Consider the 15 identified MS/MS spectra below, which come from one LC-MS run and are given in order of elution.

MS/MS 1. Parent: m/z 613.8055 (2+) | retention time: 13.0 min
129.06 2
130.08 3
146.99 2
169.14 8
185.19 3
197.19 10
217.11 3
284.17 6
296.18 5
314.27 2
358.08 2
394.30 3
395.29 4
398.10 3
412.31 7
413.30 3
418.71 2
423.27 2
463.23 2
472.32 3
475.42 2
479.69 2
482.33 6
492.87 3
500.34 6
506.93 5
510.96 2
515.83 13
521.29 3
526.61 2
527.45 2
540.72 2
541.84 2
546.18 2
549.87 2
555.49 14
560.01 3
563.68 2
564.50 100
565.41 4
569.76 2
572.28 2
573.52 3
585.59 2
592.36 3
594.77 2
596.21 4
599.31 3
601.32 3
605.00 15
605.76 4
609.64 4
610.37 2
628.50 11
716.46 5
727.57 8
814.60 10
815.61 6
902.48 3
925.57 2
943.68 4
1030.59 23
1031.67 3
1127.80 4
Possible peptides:
1. VPSESVTDQHK | 0.99
Monoisotopic mass: 1225.5939 Da
Precursor mass error: +2.1 ppm
Matched intensity: 63%
Backbone bonds with an ion: 7 of 10
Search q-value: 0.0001
Residues the ladder does not order: S3-E4, Q9-K11
Labelled peaks: 412.31 y3+ +QHK, 527.45 y4+ +D, 628.50 y5+ +T, 727.57 y6+ +V, 814.60 y7+ +S, 1030.59 y9+ +SE, 515.83 y9++, 1127.80 y10+ +P, 564.50 y10++, 197.19 b2+ +VP, 500.34 b5+ +SES, 555.49 y10-H2O++, 482.33 b5-H2O+, 169.14 a2+, 605.00 precursor-H2O++, 1031.67 y9+ 13C

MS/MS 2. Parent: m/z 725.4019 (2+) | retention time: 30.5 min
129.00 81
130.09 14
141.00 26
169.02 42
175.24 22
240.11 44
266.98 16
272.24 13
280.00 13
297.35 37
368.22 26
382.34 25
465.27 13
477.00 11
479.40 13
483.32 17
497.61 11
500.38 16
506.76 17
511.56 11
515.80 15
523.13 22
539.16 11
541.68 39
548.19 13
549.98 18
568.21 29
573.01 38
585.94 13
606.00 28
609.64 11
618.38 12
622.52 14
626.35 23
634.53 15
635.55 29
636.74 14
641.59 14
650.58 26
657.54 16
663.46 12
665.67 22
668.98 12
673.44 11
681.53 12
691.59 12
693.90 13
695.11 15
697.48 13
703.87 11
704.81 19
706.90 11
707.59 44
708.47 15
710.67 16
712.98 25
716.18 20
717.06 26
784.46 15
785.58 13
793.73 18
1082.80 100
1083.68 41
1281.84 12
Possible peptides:
1. APAKPTVQPAWQR | 0.99
Monoisotopic mass: 1448.7888 Da
Precursor mass error: +0.3 ppm
Matched intensity: 32%
Backbone bonds with an ion: 7 of 12
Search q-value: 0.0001
Residues the ladder does not order: A1-P2, T6-V7, P9-Q12
Labelled peaks: 175.24 y1+ +R, 657.54 y5+, 1082.80 y9+, 541.68 y9++, 606.00 y10++ +K, 1281.84 y11+ +A, 641.59 y11++, 169.02 b2+ +AP, 240.11 b3+ +A, 368.22 b4+ +K, 465.27 b5+ +P, 665.67 b7+ +TV, 793.73 b8+ +Q, 1083.68 y9+ 13C

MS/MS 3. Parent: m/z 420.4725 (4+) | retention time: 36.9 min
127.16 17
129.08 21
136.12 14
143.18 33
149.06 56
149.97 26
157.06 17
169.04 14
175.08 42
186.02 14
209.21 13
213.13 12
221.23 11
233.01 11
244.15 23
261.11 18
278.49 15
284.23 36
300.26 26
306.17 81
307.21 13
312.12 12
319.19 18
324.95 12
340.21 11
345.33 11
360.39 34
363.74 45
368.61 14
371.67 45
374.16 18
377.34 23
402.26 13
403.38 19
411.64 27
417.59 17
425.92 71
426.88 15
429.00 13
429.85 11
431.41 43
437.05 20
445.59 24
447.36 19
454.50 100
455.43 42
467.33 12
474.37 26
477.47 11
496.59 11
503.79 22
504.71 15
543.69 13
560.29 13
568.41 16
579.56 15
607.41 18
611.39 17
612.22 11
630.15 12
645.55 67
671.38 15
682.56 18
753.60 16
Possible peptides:
1. MEIEGIVGPANHAGKR | 0.99
Monoisotopic mass: 1677.8621 Da
Precursor mass error: -0.7 ppm
Matched intensity: 27%
Backbone bonds with an ion: 11 of 15
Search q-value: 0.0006
Residues the ladder does not order: M1-E2, I3-G5, G14-K15
Labelled peaks: 175.08 y1+ +R, 360.39 y3+ +GK, 431.41 y4+ +A, 568.41 y5+ +H, 682.56 y6+ +N, 753.60 y7+ +A, 425.92 y8++ +P, 454.50 y9++ +G, 503.79 y10++ +V, 261.11 b2+ +ME, 560.29 b5+ +IEG, 374.16 b3+ or y11+++

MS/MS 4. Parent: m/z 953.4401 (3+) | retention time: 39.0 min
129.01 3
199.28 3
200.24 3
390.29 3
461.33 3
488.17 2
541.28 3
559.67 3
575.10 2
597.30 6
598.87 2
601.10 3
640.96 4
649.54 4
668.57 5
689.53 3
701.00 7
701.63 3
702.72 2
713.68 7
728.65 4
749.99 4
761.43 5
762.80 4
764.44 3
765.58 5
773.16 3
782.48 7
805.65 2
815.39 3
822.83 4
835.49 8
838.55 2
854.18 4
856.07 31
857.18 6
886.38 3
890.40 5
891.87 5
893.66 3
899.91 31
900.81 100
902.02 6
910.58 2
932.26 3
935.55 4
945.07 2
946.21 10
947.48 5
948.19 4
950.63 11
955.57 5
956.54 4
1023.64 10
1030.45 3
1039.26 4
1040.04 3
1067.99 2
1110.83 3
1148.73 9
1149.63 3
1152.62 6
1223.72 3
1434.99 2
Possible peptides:
1. GKPDGAAGGAPAPTPDM[Oxidation]QAEGMADTSAATAK | 0.90
Monoisotopic mass: 2857.2858 Da
Precursor mass error: +4.4 ppm
Matched intensity: 29%
Backbone bonds with an ion: 12 of 30
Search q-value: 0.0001
Residues the ladder does not order: G1-A7, G8-A10, P11-A12, P13-T14, P15-D16, M17-Q18, G21-M22, A23-D24, T25-S26, A28-K31
Labelled peaks: 390.29 y4+, 461.33 y5+ +A, 649.54 y7+ +TS, 835.49 y9+ +AD, 1023.64 y11+ +GM, 1152.62 y12+ +E, 1223.72 y13+ +A, 749.99 y15++ +M[Oxidation]Q, 856.07 y17++ +PD, 597.30 b7+, 782.48 b10+ +GGA, 950.63 b12+ +PA, 1148.73 b14+ +PT, 854.18 b19++, 946.21 y19-H2O++, 1149.63 b14+ 13C

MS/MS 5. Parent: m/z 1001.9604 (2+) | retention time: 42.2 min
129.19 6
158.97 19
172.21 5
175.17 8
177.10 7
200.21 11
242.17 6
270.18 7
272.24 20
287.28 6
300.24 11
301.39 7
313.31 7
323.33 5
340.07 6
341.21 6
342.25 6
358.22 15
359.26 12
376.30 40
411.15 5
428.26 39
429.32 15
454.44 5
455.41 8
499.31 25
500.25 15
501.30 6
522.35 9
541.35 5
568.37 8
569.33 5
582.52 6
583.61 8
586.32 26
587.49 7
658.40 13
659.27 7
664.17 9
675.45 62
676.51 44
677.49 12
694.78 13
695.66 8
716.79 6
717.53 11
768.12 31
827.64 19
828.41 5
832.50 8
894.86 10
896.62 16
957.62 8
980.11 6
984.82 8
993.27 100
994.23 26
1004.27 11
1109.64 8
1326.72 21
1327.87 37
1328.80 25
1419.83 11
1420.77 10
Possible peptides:
1. NPQEPGRDEEVTEAFER | 0.98
Monoisotopic mass: 2001.9028 Da
Precursor mass error: +1.7 ppm
Matched intensity: 21%
Backbone bonds with an ion: 6 of 16
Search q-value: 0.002
Residues the ladder does not order: N1-P2, P5-D8, E9-E13, A14-E16
Labelled peaks: 175.17 y1+ +R, 522.35 y4+ +AFE, 1109.64 y9+, 768.12 y13++, 832.50 y14++ +E, 896.62 y15++ +Q, 340.07 b3+ +NPQ, 287.28 y2-NH3+, 323.33 b3-NH3+, 993.27 precursor-H2O++

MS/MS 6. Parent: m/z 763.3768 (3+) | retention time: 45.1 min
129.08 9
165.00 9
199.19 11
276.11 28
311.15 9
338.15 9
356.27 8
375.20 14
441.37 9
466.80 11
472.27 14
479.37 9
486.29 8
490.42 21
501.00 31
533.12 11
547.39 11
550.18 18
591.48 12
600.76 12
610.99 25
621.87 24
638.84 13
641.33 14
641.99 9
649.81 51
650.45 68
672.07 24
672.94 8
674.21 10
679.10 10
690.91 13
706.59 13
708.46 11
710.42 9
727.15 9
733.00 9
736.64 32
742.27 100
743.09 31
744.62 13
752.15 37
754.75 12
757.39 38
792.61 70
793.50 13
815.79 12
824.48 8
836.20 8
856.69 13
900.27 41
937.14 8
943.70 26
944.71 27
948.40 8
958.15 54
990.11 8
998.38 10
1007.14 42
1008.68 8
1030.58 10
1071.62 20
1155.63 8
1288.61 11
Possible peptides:
1. M[Oxidation]QVDSKPEELDNVDREIVR | 0.90
Monoisotopic mass: 2287.1114 Da
Precursor mass error: -1.2 ppm
Matched intensity: 34%
Backbone bonds with an ion: 6 of 18
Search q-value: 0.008
Residues the ladder does not order: M1-Q2, P7-D11, N12-R19
Labelled peaks: 501.00 y8++, 792.61 y13++, 856.69 y14++ +K, 900.27 y15++ +S, 638.84 y16+++ +D, 1007.14 y17++ +V, 276.11 b2+ +M[Oxidation]Q, 375.20 b3+ +V, 1288.61 b11+, 948.40 y16-H2O++, 472.27 b4-H2O+, 742.27 b13-H2O++, 757.39 precursor-H2O+++

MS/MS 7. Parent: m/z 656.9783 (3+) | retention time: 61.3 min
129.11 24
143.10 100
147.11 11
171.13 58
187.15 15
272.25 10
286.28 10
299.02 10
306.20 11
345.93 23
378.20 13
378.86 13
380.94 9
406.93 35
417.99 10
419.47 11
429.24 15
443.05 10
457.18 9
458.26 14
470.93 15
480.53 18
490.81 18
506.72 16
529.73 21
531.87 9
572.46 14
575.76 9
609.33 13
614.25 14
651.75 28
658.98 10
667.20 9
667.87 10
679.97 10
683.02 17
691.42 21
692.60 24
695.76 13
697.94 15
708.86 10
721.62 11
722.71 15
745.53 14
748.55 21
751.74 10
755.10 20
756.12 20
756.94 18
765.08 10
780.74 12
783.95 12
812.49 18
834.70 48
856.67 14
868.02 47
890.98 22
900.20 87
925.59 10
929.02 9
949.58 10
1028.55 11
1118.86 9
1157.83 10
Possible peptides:
1. AVMC[Carbamidomethyl]LREPSLGPC[Carbamidomethyl]FGM[Oxidation]K | 0.99
Monoisotopic mass: 1967.9090 Da
Precursor mass error: +2.1 ppm
Matched intensity: 37%
Backbone bonds with an ion: 9 of 16
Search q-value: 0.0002
Residues the ladder does not order: C4-L5, R6-P8, P12-M16
Labelled peaks: 147.11 y1+ +K, 378.20 y6++, 812.49 y7+ +G, 406.93 y7++, 925.59 y8+ +L, 506.72 y9++ +S, 697.94 y12++ +REP, 834.70 y14++ +C[Carbamidomethyl]L, 900.20 y15++ +M, 949.58 y16++ +V, 171.13 b2+ +AV, 129.11 y1-H2O+, 143.10 a2+

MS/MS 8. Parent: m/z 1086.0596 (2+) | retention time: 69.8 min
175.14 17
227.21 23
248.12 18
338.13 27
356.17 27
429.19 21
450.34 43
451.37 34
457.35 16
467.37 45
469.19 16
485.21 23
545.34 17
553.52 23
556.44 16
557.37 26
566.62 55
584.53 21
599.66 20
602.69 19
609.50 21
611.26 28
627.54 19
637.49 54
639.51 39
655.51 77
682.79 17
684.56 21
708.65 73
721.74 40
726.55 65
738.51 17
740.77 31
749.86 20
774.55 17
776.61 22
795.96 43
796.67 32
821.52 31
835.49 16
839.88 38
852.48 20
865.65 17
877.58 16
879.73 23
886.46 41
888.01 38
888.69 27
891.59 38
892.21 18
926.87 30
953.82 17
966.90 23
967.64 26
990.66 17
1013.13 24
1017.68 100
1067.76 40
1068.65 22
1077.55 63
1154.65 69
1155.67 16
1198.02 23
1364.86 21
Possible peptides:
1. RGPAPTNLPIPPYAFESDTK | 0.90
Monoisotopic mass: 2170.1059 Da
Precursor mass error: -0.6 ppm
Matched intensity: 25%
Backbone bonds with an ion: 7 of 19
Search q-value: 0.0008
Residues the ladder does not order: R1-T6, N7-L8, P9-I10, P11-A14, F15-E16, S17-D18
Labelled peaks: 248.12 y2+ +TK, 450.34 y4+ +SD, 726.55 y6+ +FE, 1154.65 y10+, 1364.86 y12+ +PI, 796.67 y14++ +NL, 1017.68 b10+, 1013.13 b19++, 886.46 b9-H2O+ or y16-H2O++, 1077.55 precursor-H2O++, 1155.67 y10+ 13C

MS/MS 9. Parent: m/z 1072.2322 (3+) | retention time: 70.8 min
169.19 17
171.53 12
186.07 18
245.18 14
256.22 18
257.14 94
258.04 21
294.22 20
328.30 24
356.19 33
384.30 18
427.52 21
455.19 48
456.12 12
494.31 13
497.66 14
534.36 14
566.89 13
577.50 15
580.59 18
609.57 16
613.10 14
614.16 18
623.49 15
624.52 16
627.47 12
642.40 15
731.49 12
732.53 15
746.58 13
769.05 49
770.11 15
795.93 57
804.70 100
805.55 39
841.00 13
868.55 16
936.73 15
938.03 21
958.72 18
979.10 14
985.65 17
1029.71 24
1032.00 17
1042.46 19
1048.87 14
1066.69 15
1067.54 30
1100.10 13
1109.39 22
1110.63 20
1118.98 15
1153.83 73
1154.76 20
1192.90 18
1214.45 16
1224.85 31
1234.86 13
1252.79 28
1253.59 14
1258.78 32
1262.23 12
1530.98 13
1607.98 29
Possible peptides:
1. ANAVPTPTKAQLGTDAAPASQAPVNTTFTVFK | 0.90
Monoisotopic mass: 3213.6670 Da
Precursor mass error: +2.4 ppm
Matched intensity: 44%
Backbone bonds with an ion: 11 of 31
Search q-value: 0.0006
Residues the ladder does not order: P5-L12, G13-A16, P18-Q21, P23-F28, T29-V30, F31-K32
Labelled peaks: 294.22 y2+ +FK, 494.31 y4+ +TV, 1153.83 y10+, 577.50 y10++, 1224.85 y11+ +A, 613.10 y11++, 1048.87 y31+++, 186.07 b2+ +AN, 257.14 b3+ +A, 356.19 b4+ +V, 1192.90 b12+, 769.05 b16++, 804.70 b17++ +A, 1032.00 b22++, 624.52 y5-NH3+, 169.19 b2-NH3+, 328.30 a4+, 623.49 y5-H2O+ or a7+, 1607.98 y15+ or b17+, 1066.69 precursor-H2O+++, 1154.76 y10+ 13C

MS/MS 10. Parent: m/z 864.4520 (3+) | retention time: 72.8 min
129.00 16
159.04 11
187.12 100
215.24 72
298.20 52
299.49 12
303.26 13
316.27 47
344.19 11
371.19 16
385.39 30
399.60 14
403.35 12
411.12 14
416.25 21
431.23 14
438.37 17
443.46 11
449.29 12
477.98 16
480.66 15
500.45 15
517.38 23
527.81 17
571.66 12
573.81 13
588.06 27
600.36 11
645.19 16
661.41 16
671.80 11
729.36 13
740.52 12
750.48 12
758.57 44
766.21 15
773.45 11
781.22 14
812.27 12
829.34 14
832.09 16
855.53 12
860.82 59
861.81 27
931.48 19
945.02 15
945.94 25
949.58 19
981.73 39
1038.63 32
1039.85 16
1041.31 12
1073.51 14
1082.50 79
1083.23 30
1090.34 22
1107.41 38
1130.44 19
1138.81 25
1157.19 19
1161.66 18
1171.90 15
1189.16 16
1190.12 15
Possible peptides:
1. TLTISDAGIGM[Oxidation]SKEDLAQNLGTIAR | 0.90
Monoisotopic mass: 2590.3272 Da
Precursor mass error: +2.7 ppm
Matched intensity: 43%
Backbone bonds with an ion: 9 of 24
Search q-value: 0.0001
Residues the ladder does not order: T1-L2, S5-A7, G8-G10, S12-E14, D15-N19, G21-R25
Labelled peaks: 517.38 y5+, 1171.90 y11+, 758.57 y14++ +SKE, 832.09 y15++ +M[Oxidation], 945.94 y18++ +GIG, 1082.50 y21++ +SDA, 1138.81 y22++ +I, 1189.16 y23++ +T, 215.24 b2+ +TL, 316.27 b3+ +T, 981.73 b19++, 298.20 b3-H2O+, 187.12 a2+, 855.53 y8-NH3+ or b9-NH3+, 860.82 y16++ or b17++

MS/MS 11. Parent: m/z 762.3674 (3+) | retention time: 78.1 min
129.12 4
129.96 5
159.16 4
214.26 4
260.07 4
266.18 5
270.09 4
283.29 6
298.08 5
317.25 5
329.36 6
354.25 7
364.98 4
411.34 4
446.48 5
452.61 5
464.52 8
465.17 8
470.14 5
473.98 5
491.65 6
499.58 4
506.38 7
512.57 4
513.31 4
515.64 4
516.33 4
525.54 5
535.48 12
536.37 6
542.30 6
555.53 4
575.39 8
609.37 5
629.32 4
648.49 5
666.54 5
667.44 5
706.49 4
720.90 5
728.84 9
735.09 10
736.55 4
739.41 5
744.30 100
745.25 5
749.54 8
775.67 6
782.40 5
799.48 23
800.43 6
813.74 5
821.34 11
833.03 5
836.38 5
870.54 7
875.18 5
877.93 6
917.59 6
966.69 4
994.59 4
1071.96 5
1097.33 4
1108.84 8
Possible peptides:
1. MQADPNAAPPALDDETLAFAAR | 0.90
Monoisotopic mass: 2284.0794 Da
Precursor mass error: +0.4 ppm
Matched intensity: 39%
Backbone bonds with an ion: 6 of 21
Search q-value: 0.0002
Residues the ladder does not order: M1-A8, P9-E15, A20-R22
Labelled peaks: 317.25 y3+ +AAR, 464.52 y4+ +F, 535.48 y5+ +A, 648.49 y6+ +L, 749.54 y7+ +T, 744.30 y14++, 799.48 b8+, 735.09 y14-H2O++, 536.37 y5+ 13C, 800.43 b8+ 13C

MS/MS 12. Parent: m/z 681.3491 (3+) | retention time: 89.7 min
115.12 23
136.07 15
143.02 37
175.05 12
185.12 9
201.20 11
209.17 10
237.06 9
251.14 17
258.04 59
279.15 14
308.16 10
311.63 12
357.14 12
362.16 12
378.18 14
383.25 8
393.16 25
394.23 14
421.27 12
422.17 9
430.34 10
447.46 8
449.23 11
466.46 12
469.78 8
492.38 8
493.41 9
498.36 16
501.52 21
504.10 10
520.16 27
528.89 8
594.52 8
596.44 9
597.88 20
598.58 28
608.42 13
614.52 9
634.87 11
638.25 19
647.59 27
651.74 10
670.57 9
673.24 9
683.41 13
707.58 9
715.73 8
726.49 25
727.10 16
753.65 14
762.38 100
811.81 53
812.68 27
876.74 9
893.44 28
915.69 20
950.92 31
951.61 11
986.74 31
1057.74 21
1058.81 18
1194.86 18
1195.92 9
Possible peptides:
1. AADYVASAVHAAGEDLAALAR | 0.99
Monoisotopic mass: 2041.0229 Da
Precursor mass error: +1.3 ppm
Matched intensity: 51%
Backbone bonds with an ion: 13 of 20
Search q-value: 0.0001
Residues the ladder does not order: S7-A8, G13-D15, A18-R21
Labelled peaks: 430.34 y4+, 501.52 y5+ +A, 614.52 y6+ +L, 308.16 y6++, 915.69 y9+ +GED, 986.74 y10+ +A, 1057.74 y11+ +A, 1194.86 y12+ +H, 597.88 y12++, 647.59 y13++ +V, 726.49 y15++ +SA, 762.38 y16++ +A, 811.81 y17++ +V, 893.44 y18++ +Y, 950.92 y19++ +D, 143.02 b2+ +AA, 258.04 b3+ +D, 421.27 b4+ +Y, 493.41 b10++, 528.89 b11++ +A, 136.07 immonium Y, 1195.92 y12+ 13C

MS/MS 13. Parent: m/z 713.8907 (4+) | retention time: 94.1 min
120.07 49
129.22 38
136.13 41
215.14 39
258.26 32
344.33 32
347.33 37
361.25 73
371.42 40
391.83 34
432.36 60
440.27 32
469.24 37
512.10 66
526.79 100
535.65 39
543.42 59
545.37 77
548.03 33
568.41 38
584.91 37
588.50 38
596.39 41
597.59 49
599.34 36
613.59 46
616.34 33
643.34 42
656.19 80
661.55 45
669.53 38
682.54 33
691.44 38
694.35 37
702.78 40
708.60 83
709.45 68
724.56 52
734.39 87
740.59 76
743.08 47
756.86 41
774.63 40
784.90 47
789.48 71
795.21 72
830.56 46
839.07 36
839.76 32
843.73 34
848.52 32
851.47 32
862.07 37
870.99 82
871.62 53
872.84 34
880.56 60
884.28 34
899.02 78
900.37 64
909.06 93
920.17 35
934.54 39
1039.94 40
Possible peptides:
1. GAQVRPLLTDSAQEFVTPLAAAALAGER | 0.90
Monoisotopic mass: 2851.5192 Da
Precursor mass error: +5.1 ppm
Matched intensity: 9%
Backbone bonds with an ion: 4 of 27
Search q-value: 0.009
Residues the ladder does not order: G1-A22, G26-R28
Labelled peaks: 361.25 y3+ +GER, 432.36 y4+ +A, 545.37 y5+ +L, 616.34 y6+ +A, 120.07 immonium F

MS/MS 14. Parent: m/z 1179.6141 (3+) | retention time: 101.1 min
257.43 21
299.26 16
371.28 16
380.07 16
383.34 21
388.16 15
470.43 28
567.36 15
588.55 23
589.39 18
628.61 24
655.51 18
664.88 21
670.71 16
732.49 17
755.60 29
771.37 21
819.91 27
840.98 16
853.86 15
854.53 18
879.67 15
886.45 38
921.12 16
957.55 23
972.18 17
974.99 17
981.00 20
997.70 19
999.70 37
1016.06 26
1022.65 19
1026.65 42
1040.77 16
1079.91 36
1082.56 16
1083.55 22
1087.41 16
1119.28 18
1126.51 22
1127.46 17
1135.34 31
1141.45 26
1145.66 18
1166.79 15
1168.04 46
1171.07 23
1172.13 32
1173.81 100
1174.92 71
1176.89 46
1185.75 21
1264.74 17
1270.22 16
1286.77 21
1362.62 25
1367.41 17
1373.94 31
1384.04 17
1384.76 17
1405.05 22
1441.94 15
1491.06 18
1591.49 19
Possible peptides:
1. DKLVSSEVRPAVENILNEGLSTWLEENPAQAK | 0.90
Monoisotopic mass: 3535.8158 Da
Precursor mass error: +1.3 ppm
Matched intensity: 28%
Backbone bonds with an ion: 7 of 31
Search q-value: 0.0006
Residues the ladder does not order: D1-I15, L16-L20, N27-K32
Labelled peaks: 628.61 y6+, 886.45 y8+ +EE, 999.70 y9+ +L, 1185.75 y10+ +W, 1286.77 y11+ +T, 1373.94 y12+ +S, 819.91 b15++, 1126.51 b21++, 1176.89 b22++ +T, 1168.04 b22-H2O++, 997.70 b18++ or b9-NH3+, 1173.81 precursor-H2O+++

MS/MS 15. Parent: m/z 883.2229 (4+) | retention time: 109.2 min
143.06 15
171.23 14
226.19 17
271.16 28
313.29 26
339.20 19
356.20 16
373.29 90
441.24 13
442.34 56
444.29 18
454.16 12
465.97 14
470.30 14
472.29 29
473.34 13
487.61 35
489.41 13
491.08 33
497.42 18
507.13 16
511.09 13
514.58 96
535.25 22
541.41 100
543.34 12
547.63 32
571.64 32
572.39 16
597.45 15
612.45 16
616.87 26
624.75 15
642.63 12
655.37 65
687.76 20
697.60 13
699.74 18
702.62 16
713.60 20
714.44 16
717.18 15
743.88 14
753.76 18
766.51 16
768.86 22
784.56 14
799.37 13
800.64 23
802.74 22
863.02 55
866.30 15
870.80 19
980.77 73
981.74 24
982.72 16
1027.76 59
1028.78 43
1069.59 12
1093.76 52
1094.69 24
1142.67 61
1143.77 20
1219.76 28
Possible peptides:
1. AAGLALQQAGVIPASTDVAAAVEGLIDPQFNPAPTR | 0.90
Monoisotopic mass: 3528.8576 Da
Precursor mass error: +1.4 ppm
Matched intensity: 54%
Backbone bonds with an ion: 13 of 35
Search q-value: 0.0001
Residues the ladder does not order: A1-L4, A5-L6, Q7-V11, P13-A20, A21-E23, G24-I26, Q29-F30, P34-R36
Labelled peaks: 373.29 y3+ +PTR, 444.29 y4+ +A, 541.41 y5+ +P, 655.37 y6+ +N, 465.97 y8++ +QF, 1027.76 y9+ +P, 514.58 y9++, 1142.67 y10+ +D, 713.60 y13++ +GLI, 863.02 y16++ +AVE, 313.29 b4+, 497.42 b6+ +AL, 980.77 b11+, 491.08 b11++, 1093.76 b12+ +I, 547.63 b12++, 597.45 a7+, 981.74 b11+ 13C, 1028.78 y9+ 13C, 1094.69 b12+ 13C, 1143.77 y10+ 13C

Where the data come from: The sample under study is from Methylorubrum extorquens PA1. The study examines how rare-earth elements such as La3+ regulate methanol dehydrogenases and other proteins in the phyllosphere bacterium Methylobacterium extorquens PA1. Proteomes of bacteria recovered from Arabidopsis thaliana leaves (in planta) were compared with those of bacteria grown on plates, and La3+-regulated proteins were identified in defined media. The sample: strain: PA1; material: bacterial cells. Cleavage enzyme: trypsin. Recorded with HCD fragmentation (instrument: Orbitrap Fusion). MS2 resolution: low (0.5 m/z tolerance).